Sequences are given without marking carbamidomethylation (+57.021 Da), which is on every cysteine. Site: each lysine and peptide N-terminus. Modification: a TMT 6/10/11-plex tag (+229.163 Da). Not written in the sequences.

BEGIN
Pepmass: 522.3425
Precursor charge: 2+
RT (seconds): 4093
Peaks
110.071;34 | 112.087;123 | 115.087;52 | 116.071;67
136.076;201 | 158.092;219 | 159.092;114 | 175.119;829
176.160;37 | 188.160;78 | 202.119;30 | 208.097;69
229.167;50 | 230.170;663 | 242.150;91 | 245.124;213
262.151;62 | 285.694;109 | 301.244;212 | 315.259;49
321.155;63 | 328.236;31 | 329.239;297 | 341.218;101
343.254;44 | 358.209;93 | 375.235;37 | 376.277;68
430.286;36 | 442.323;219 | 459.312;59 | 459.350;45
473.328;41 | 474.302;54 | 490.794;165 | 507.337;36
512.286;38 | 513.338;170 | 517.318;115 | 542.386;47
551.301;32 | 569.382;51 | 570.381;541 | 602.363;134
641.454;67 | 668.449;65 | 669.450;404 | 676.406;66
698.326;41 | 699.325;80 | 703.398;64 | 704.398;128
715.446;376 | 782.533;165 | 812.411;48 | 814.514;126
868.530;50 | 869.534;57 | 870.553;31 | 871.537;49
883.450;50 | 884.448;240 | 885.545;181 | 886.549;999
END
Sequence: VIQVLSR [99%]
Modified residues: only the fixed ones; Mass error: +0.3 ppm; Neutral mass: 1042.670 Da
Matched peaks: 112.087 immonium R-17 | 158.092 y1-17 | 175.119 y1 | 230.170 intact tag | 242.150 internal IQ | 245.124 y2-17 | 262.151 y2 | 301.244 a1 | 329.239 b1 | 341.218 internal IQV | 358.209 y3-17 | 375.235 y3 | 442.323 b2 | 474.302 y4 | 513.338 precursor-18(2+) | 542.386 a3 | 570.381 b3 | 602.363 y5 | 641.454 a4 | 669.450 b4 | 715.446 y6 | 782.533 b5

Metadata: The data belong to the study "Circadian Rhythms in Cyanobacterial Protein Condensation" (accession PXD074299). Source organism: Synechococcus elongatus PCC 7942 = FACHB-805. Sample details: strain: PCC 7942; time: dusk; extract: insoluble pellet fraction. The digestion used trypsin. Note that the data were acquired on Orbitrap Fusion Lumos with HCD fragmentation.